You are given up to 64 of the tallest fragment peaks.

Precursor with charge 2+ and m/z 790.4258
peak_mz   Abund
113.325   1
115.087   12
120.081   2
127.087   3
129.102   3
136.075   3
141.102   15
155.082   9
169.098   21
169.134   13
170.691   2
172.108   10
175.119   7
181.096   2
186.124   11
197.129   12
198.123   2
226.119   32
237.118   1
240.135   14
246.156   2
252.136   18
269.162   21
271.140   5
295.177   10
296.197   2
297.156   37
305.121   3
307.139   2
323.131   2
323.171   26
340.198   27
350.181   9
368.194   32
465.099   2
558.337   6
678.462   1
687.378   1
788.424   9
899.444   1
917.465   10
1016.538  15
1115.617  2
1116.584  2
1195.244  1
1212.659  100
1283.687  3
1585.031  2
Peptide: AGPAAPVVETEAQIAR
Probability correct: 0.99
Modifications: none; Elemental formula: C68H114N20O23; Precursor error: +0.3 ppm; Cleavages seen: 11 of 15; Taxon: Sordaria macrospora; Precursor neutral mass: 1578.837 Da; Order not fixed by the main ion series: A1-P3, A12-I14
Marked peaks:
* 175.119 = y1
* 246.156 = y2
* 558.337 = y5
* 687.378 = y6
* 788.424 = y7
* 917.465 = y8
* 1016.538 = y9
* 1115.617 = y10
* 1212.659 = y11
* 1283.687 = y12
* 226.119 = b3
* 297.156 = b4
* 368.194 = b5
* 350.181 = b5-H2O
* 198.123 = a3
* 269.162 = a4
* 340.198 = a5
* 127.087 = internal GP-CO
* 141.102 = internal PA-CO
* 155.082 = internal GP
* 169.098 = internal PA
* 169.134 = internal PV-CO
* 197.129 = internal PV
* 240.135 = internal PAA
* 296.197 = internal PVV

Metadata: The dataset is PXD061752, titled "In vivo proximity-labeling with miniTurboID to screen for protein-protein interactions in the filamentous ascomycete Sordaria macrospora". Organism: Sordaria macrospora. Sample conditions: material: mycelium, biotin affinity-enriched proteins; medium: Biomalt maize medium. The protein sample was treated with trypsin for digestion. Which instrument? Q Exactive HF. These are deconvoluted peaks, so an ion of higher charge, the precursor included, can appear at its 1+ m/z.